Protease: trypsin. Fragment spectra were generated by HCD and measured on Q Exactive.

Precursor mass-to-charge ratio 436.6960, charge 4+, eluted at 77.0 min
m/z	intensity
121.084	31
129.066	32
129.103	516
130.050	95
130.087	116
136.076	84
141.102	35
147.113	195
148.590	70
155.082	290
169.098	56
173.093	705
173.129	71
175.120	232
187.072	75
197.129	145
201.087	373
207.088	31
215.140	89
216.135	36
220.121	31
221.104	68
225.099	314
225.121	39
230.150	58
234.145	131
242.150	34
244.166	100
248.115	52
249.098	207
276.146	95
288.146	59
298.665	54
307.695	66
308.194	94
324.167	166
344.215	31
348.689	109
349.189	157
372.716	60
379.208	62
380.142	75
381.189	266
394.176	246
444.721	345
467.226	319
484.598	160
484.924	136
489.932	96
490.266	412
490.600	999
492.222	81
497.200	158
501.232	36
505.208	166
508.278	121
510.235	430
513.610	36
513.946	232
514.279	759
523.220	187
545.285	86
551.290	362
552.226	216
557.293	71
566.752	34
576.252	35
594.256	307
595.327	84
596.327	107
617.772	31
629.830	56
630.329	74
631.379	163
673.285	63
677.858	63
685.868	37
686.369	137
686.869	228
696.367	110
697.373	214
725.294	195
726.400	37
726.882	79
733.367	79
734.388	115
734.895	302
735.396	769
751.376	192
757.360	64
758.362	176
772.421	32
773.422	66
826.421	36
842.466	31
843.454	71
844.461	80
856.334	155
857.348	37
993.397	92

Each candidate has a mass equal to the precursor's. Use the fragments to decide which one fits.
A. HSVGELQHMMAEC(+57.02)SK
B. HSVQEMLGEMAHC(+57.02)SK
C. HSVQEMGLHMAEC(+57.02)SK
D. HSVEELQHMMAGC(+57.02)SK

A; HSVGELQHMMAEC(+57.02)SK. How many b and y ions does each candidate match? 16 for A, 5 for B, 9 for C and 5 for D.

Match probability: 99%
Peaks accounted for: 147.113 (y(1)), 234.145 (y(2)), 394.176 (y(3)), 523.220 (y(4)), 594.256 (y(5)), 725.294 (y(6)), 856.334 (y(7)), 993.397 (y(8)), 497.200 (y(8) 2+), 617.772 (y(10) 2+), 225.099 (b(2)), 324.167 (b(3)), 381.189 (b(4)), 510.235 (b(5)), 751.376 (b(7)), 444.721 (b(8) 2+), 129.103 (y(1)-H2O), 130.087 (y(1)-NH3), 216.135 (y(2)-H2O), 505.208 (y(4)-H2O), 552.226 (y(9)-H2O 2+), 673.285 (y(11)-H2O 2+), 207.088 (b(2)-H2O), 492.222 (b(5)-H2O), 733.367 (b(7)-H2O), 501.232 (b(9)-H2O 2+), 566.752 (b(10)-H2O 2+), 379.208 (internal LQH)